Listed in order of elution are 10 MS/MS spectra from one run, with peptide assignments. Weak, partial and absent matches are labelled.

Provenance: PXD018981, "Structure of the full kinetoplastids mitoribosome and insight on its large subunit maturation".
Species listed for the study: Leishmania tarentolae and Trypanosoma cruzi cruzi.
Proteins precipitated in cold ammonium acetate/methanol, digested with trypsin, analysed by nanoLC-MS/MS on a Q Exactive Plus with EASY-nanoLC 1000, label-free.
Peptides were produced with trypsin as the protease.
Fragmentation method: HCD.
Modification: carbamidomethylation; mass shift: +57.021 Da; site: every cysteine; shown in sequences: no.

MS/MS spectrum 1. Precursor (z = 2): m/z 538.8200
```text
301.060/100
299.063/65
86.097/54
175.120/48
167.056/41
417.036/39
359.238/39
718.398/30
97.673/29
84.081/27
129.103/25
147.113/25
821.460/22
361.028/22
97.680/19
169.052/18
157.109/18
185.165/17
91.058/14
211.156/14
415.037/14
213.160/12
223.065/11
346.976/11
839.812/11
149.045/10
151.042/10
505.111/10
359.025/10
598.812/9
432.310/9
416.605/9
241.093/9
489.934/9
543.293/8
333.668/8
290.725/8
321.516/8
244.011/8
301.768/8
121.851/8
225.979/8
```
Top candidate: RVPIHDAIR
ID confidence: probable
Mods: none; Share of listed intensity explained: 24%; Bond coverage: 3 of 8; Order taken from the database: R1-V2, P3-D6, A7-I8
Assigned peaks: 86.097: immonium L/I, 157.109: y1-H2O, 175.120: y1, 359.238: y3, 718.398: b6, 821.460: y7

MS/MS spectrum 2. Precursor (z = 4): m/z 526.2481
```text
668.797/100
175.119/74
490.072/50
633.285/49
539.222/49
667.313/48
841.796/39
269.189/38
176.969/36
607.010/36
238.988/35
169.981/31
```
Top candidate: KASHNEVAEDMTSERQNR
ID confidence: possible
Assigned peaks: 175.119: y1, 633.285: y10^2+, 667.313: b6, 668.797: y11^2+

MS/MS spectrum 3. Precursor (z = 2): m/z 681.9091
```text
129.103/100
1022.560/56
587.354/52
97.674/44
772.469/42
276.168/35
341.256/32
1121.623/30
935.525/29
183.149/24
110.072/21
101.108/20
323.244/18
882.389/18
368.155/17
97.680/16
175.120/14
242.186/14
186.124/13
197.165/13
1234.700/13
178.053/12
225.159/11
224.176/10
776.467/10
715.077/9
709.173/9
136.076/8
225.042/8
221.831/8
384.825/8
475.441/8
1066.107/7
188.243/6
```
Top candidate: KLVSYGKPLTTR
ID confidence: confident
Mods: none; Share of listed intensity explained: 55%; Bond coverage: 8 of 11; Order taken from the database: G6-K7, P8-T10
Assigned peaks: 101.108: a1, 136.076: immonium Y, 175.120: y1, 186.124: int. GK, 224.176: b2-H2O, 225.159: b2-NH3, 242.186: b2, 276.168: y2, 323.244: b3-H2O, 341.256: b3, 587.354: y5, 772.469: y7, 776.467: b7, 935.525: y8, 1022.560: y9, 1121.623: y10, 1234.700: y11

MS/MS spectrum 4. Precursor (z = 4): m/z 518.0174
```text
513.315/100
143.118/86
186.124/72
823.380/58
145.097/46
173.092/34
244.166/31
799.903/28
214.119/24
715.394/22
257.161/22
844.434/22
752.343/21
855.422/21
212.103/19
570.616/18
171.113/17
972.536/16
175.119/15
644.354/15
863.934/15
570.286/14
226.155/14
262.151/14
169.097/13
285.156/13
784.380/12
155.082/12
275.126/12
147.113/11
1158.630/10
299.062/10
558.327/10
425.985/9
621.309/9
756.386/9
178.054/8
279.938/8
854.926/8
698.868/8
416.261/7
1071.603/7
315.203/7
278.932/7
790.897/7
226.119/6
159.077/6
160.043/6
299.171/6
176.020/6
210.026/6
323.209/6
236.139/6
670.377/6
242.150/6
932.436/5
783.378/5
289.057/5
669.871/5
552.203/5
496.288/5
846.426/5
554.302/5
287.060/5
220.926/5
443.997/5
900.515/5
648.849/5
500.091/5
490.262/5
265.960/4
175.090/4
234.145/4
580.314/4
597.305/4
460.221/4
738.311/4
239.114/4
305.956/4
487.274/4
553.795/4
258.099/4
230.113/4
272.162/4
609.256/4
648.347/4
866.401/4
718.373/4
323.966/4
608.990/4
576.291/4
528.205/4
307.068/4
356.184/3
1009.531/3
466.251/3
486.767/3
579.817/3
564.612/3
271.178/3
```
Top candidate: ATGIQSDTHSVKEAMPQLR
ID confidence: confident
Mods: none; Share of listed intensity explained: 42%; Bond coverage: 16 of 18; Order taken from the database: A1-T2, Q17-L18
Assigned peaks: 145.097: a2, 155.082: b2-H2O, 173.092: b2, 175.119: y1, 212.103: b3-H2O, 230.113: b3, 257.161: y4^2+, 271.178: y2-NH3, 272.162: int. TGI, 299.171: int. GIQ, 315.203: int. SVK, 416.261: y3, 460.221: int. KEAM, 466.251: y12^3+, 486.767: y8^2+, 496.288: y4-NH3, 513.315: y4, 576.291: y15^3+, 579.817: y10^2+, 580.314: y10^2+ M+1, 644.354: y5, 648.347: y11^2+, 648.849: y11^2+ M+1, 698.868: y12^2+, 715.394: y6, 756.386: y13^2+, 790.897: y14-H2O^2+, 799.903: y14^2+, 844.434: y7, 854.926: y15-H2O^2+, 855.422: y15-NH3^2+, 863.934: y15^2+, 972.536: y8, 1071.603: y9, 1158.630: y10
Looks chimeric with: NVAMMIDSR, 2+, precursor 518.75. Ions: 214.119: b2, 262.151: y2, 285.156: b3, 490.262: y4, 752.343: y6, 823.380: y7

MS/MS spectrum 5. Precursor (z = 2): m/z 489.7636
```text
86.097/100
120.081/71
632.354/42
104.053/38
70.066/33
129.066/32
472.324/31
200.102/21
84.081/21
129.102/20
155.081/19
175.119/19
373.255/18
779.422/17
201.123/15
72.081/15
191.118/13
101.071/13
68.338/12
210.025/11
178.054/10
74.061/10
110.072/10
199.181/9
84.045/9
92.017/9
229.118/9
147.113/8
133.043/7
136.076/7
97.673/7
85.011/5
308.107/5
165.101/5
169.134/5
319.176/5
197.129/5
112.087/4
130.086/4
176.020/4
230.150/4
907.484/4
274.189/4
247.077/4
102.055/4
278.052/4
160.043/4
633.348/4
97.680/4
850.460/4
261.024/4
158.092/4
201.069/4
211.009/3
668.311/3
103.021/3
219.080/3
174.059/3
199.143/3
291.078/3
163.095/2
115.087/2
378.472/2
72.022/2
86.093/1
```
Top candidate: AGAFCVVVR
ID confidence: confident
Mods: only the fixed ones; Share of listed intensity explained: 39%; Bond coverage: 8 of 8; Order taken from the database: none
Assigned peaks: 72.081: immonium V, 101.071: a2, 112.087: immonium R-NH3, 120.081: immonium F, 129.066: b2, 133.043: immonium C(cam), 158.092: y1-NH3, 175.119: y1, 200.102: b3, 274.189: y2, 373.255: y3, 472.324: y4, 632.354: y5, 779.422: y6, 850.460: y7, 907.484: y8

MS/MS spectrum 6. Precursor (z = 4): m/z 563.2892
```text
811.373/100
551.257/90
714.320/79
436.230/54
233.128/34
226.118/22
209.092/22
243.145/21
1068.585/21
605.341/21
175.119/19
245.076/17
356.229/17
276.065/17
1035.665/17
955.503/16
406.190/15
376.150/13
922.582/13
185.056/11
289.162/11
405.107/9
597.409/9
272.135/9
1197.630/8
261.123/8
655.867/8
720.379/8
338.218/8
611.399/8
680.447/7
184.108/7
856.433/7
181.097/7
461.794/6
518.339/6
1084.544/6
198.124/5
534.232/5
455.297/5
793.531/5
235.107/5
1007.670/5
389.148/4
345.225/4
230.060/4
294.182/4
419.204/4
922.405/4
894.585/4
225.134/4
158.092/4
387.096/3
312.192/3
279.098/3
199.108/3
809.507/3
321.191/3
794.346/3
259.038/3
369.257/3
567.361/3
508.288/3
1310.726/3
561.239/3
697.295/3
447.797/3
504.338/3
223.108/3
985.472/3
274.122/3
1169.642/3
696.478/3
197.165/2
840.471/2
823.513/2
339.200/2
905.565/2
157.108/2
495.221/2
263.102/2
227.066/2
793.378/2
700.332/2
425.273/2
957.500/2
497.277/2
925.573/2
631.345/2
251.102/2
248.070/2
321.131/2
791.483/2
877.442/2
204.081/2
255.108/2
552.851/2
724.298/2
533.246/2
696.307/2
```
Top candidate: NKLVRPTLLCDEPYDFNR
ID confidence: confident
Mods: only the fixed ones; Share of listed intensity explained: 75%; Bond coverage: 13 of 17; Order taken from the database: N1-K2, P6-L8, C10-D11
Assigned peaks: 157.108: y1-H2O, 158.092: y1-NH3, 175.119: y1, 181.097: int. PT-H2O, 199.108: int. PT, 225.134: b2-H2O, 226.118: b2-NH3, 227.066: int. DE-H2O, 233.128: int. PY-CO, 235.107: int. DF-CO, 243.145: b2, 245.076: int. DE, 248.070: int. CD-CO, 251.102: int. YD-CO, 261.123: int. PY, 263.102: int. DF, 272.135: y2-NH3, 274.122: int. LC, 276.065: int. CD, 279.098: int. YD, 289.162: y2, 294.182: int. PTL-H2O, 312.192: int. PTL, 338.218: b3-H2O, 339.200: b3-NH3, 356.229: b3, 376.150: int. PYD, 387.096: int. CDE-H2O, 389.148: int. LCD, 405.107: int. CDE, 406.190: y6^2+, 419.204: y3-NH3, 425.273: int. PTLL, 436.230: y3, 455.297: b4, 461.794: b8^2+, 518.339: b9^2+, 533.246: y4-H2O, 534.232: y4-NH3, 551.257: y4, 611.399: b5, 655.867: b11^2+, 696.307: y5-H2O, 697.295: y5-NH3, 700.332: int. PTLLCD, 714.320: y5, 791.483: b7-H2O, 794.346: y6-NH3, 811.373: y6, 894.585: a8, 922.405: y7-H2O, 922.582: b8, 1007.670: a9, 1035.665: b9, 1310.726: b11

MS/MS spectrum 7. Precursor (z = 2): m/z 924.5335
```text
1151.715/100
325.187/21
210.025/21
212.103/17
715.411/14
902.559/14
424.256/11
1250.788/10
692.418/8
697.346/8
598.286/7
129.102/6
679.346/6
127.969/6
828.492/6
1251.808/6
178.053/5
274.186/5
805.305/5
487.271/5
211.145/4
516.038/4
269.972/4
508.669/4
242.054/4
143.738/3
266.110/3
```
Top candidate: GSEPNLVPLLLPSKEVR
ID confidence: probable
Mods: none; Share of listed intensity explained: 68%; Bond coverage: 5 of 16; Order taken from the database: G1-L6, P8-L10, P12-E15, V16-R17
Assigned peaks: 211.145: int. PL, 212.103: int. PN, 274.186: y2, 325.187: int. PNL, 424.256: int. PNLV, 598.286: b6, 679.346: b7-H2O, 697.346: b7, 715.411: y6, 828.492: y7, 1151.715: y10, 1250.788: y11

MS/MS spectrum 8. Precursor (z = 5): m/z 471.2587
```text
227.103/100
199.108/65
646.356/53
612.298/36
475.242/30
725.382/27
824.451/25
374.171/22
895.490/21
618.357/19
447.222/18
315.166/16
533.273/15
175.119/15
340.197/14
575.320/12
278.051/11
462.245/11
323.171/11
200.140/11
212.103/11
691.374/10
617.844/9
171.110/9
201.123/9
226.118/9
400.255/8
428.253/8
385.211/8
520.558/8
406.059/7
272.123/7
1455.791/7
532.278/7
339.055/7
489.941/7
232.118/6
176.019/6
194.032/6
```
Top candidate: AKDIFAVPEFPNKAVLHNWR
ID confidence: confident
Mods: none; Share of listed intensity explained: 75%; Bond coverage: 13 of 19; Order taken from the database: A1-K2, V7-E9, P11-K13, N18-W19
Assigned peaks: 175.119: y1, 199.108: int. PE-CO, 200.140: b2, 212.103: int. PN, 227.103: int. PE, 315.166: b3, 340.197: int. PNK, 374.171: int. PEF, 400.255: a4, 428.253: b4, 447.222: int. DIFA, 475.242: y3, 575.320: b5, 612.298: y4, 617.844: y10^2+, 646.356: b6, 691.374: y11^2+, 725.382: y5, 824.451: y6, 895.490: y7

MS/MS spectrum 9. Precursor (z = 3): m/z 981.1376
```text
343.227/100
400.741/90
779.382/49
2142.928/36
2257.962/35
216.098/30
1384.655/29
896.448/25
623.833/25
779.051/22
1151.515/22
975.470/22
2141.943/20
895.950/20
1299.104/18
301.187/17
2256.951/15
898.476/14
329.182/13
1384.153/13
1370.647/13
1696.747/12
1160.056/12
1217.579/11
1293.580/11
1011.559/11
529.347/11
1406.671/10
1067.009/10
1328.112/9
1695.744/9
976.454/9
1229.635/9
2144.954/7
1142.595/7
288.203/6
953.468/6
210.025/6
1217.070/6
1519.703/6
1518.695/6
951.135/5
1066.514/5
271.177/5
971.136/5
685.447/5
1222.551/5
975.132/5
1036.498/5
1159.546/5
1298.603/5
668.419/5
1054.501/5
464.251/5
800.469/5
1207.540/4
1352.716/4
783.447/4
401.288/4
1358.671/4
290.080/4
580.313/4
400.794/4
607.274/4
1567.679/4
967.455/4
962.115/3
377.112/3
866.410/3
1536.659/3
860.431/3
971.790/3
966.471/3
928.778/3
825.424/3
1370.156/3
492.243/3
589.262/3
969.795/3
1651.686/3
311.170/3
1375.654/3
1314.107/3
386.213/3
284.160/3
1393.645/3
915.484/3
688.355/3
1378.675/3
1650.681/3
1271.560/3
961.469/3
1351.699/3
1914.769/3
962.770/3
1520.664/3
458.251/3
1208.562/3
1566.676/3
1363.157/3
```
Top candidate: SAGLYDWSRDAALCESMLDDRQLLR
ID confidence: confident
Mods: only the fixed ones; Share of listed intensity explained: 72%; Bond coverage: 19 of 24; Order taken from the database: S1-G3, W7-R9, M17-L18
Assigned peaks: 216.098: b3, 271.177: y2-NH3, 288.203: y2, 290.080: int. CE, 301.187: a4, 311.170: b4-H2O, 329.182: b4, 343.227: y5^2+, 377.112: int. CES, 400.741: y6^2+, 401.288: y3, 458.251: y7^2+, 464.251: a5, 492.243: b5, 529.347: y4, 580.313: y9^2+, 589.262: b6-H2O, 607.274: b6, 623.833: y10^2+, 668.419: y5-NH3, 685.447: y5, 688.355: y11^2+, 783.447: y6-NH3, 800.469: y6, 860.431: y14^2+, 895.950: y15^2+, 896.448: y15^2+ M+1, 898.476: y7-NH3, 953.468: y16^2+, 975.132: precursor-H2O^3+, 975.470: precursor-NH3^3+, 1011.559: y8-NH3, 1066.514: y18-NH3^2+, 1067.009: y18-NH3^2+ M+1, 1142.595: y9-NH3, 1151.515: b10, 1159.546: y19-NH3^2+, 1160.056: y19-NH3^2+ M+1, 1217.070: y20-NH3^2+, 1217.579: y20-NH3^2+ M+1, 1222.551: b11, 1229.635: y10-NH3, 1293.580: b12, 1298.603: y21-NH3^2+, 1358.671: y11-NH3, 1378.675: a13, 1384.153: b24^2+, 1384.655: b24^2+ M+1, 1406.671: b13, 1518.695: y12-NH3, 1519.703: y12-NH3 M+1, 1695.744: b15, 1696.747: b15 M+1, 2141.943: b19, 2256.951: b20, 2257.962: b20 M+1

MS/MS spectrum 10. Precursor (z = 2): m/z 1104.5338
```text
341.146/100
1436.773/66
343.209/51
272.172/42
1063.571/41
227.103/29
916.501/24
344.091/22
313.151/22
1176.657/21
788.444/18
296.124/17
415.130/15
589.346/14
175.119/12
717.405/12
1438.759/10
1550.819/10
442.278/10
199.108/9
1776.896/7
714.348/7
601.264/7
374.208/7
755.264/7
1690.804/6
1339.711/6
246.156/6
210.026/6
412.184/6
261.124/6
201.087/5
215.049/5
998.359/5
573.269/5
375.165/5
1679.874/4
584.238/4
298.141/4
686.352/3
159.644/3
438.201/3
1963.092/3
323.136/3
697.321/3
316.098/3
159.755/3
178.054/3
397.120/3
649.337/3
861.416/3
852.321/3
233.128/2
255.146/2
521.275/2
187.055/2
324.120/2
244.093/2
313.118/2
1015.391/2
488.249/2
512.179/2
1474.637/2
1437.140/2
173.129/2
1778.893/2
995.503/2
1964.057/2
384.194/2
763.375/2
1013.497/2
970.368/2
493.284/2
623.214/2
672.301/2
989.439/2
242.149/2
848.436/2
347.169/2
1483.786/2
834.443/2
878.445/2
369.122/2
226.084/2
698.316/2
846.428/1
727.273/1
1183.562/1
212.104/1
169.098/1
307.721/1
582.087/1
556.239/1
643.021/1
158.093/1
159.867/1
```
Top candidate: CAEAPENPYLFQAQFVAPR
ID confidence: confident
Mods: only the fixed ones; Share of listed intensity explained: 73%; Bond coverage: 14 of 18; Order taken from the database: C1-A4, P5-E6
Assigned peaks: 158.093: y1-NH3, 169.098: int. AP, 175.119: y1, 199.108: int. PE-CO, 201.087: int. AE, 212.104: int. NP, 226.084: int. EN-H2O, 227.103: int. PE, 233.128: int. PY-CO, 244.093: int. EN, 255.146: y2-NH3, 261.124: int. PY, 272.172: y2, 298.141: int. EAP, 323.136: int. PEN-H2O, 341.146: int. PEN, 343.209: y3, 347.169: int. FQA, 374.208: int. PYL, 375.165: int. NPY, 412.184: int. APEN, 438.201: int. PENP, 442.278: y4, 488.249: int. NPYL, 521.275: int. PYLF, 589.346: y5, 601.264: int. PENPY, 649.337: int. PYLFQ, 714.348: int. PENPYL, 717.405: y6, 755.264: b7-NH3, 788.444: y7, 852.321: b8-NH3, 916.501: y8, 1015.391: b9-NH3, 1063.571: y9, 1176.657: y10, 1339.711: y11, 1436.773: y12, 1474.637: b13-NH3, 1550.819: y13, 1776.896: y15